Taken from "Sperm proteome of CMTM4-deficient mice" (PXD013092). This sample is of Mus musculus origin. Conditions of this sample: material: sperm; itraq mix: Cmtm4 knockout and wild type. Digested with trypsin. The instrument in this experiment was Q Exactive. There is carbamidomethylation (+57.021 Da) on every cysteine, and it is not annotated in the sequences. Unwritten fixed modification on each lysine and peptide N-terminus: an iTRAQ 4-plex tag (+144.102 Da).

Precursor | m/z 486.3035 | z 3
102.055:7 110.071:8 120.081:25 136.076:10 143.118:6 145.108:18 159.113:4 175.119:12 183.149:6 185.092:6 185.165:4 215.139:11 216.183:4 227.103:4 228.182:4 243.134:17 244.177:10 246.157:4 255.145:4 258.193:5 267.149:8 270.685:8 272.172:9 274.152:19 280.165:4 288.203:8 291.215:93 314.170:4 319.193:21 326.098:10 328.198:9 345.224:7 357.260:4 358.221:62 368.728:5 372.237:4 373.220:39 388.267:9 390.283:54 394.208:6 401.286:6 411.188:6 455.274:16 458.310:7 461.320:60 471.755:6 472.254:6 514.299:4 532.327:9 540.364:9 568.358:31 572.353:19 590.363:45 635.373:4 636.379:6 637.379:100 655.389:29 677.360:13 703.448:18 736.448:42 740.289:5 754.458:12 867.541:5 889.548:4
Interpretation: VNPLSVLEAVK (confidence 99%)
Chemical formula: C61[13C]6H117N15[15N]2O18
Error: -1.2 ppm
Share of listed intensity explained: 66%
Protein match: Peroxiredoxin-like 2A (Prxl2a, Q9CYH2)
Location: 196-206
Residues the ladder does not order: none
Fragment annotation:
102.055 7 Imm-E
110.071 8 unknown
120.081 25 unknown
136.076 10 unknown
143.118 6 unknown
145.108 18 cleaved tag
159.113 4 unknown
175.119 12 unknown
183.149 6 unknown
185.092 6 unknown
185.165 4 unknown
215.139 11 int(LE-28)
216.183 4 a1
227.103 4 unknown
228.182 4 unknown
243.134 17 int(LE)
244.177 10 b1
246.157 4 unknown
255.145 4 unknown
258.193 5 unknown
267.149 8 unknown
270.685 8 unknown
272.172 9 unknown
274.152 19 unknown
280.165 4 unknown
288.203 8 unknown
291.215 93 y1
314.170 4 int(LEA)
319.193 21 unknown
326.098 10 unknown
328.198 9 unknown
345.224 7 unknown
357.260 4 unknown
358.221 62 b2
368.728 5 unknown
372.237 4 unknown
373.220 39 unknown
388.267 9 unknown
390.283 54 y2
394.208 6 unknown
401.286 6 unknown
411.188 6 unknown
455.274 16 b3
458.310 7 unknown
461.320 60 y3
471.755 6 unknown
472.254 6 unknown
514.299 4 unknown
532.327 9 unknown
540.364 9 a4
568.358 31 b4
572.353 19 y4-18
590.363 45 y4
635.373 4 unknown
636.379 6 unknown
637.379 100 b5-18
655.389 29 b5
677.360 13 unknown
703.448 18 y5
736.448 42 b6-18
740.289 5 unknown
754.458 12 b6
867.541 5 b7
889.548 4 y7